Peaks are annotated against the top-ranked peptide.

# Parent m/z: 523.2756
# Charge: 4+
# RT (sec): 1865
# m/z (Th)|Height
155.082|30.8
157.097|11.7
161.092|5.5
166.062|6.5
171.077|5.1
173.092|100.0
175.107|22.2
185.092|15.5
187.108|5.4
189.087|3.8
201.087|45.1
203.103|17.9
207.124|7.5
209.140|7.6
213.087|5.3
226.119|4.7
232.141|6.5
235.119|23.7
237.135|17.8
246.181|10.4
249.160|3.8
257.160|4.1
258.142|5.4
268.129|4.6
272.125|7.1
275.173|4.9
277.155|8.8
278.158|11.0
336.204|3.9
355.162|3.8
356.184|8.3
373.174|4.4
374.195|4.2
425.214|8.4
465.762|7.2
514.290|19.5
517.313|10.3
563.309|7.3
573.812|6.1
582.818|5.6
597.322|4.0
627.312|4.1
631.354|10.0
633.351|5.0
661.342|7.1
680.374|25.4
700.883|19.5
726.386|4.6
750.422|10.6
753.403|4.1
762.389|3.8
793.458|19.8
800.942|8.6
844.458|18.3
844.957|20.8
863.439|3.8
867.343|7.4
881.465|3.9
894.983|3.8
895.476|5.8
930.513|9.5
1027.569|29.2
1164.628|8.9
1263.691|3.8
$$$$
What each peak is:
a2 173.09
b2 201.09
y8 1027.57
y5 680.37
internal HP 235.12
internal TT-CO 175.11
y14++ isotope 844.96
y6 793.46
y11++ 700.88
y8++ 514.29
y14++ 844.46
internal TT 203.10
internal VH 237.14
internal TT-H2O 185.09
y12++ 750.42
y4 517.31
y7 930.51
y9 1164.63
internal LY 277.16
y13++ 800.94
internal STVH 425.21
internal VH-CO 209.14
internal HP-CO 207.12
y14+++ 563.31
y7++ 465.76
y9++ 582.82
internal TS-CO 161.09
y2-NH3 258.14
internal TS-H2O 171.08
y2 275.17
internal HVH 374.20
y2-H2O 257.16
internal PHLYGK(+57.02) 753.40
internal VHV 336.20
y10 1263.69
y15++ 894.98
internal LY-CO 249.16
internal TS 189.09
Best match: AETTSTVHVHPHLYGK(+57.02)QK
Match confidence: medium, 75%
Observed mass: 2089.073 Da

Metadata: Organism of origin: Bombyx mori. Recorded for this sample: material: whole animal; time: egg, freshly laid (white); stage: egg. The digestion used trypsin. Instrument: Orbitrap Exploris 480 (fragmentation by HCD).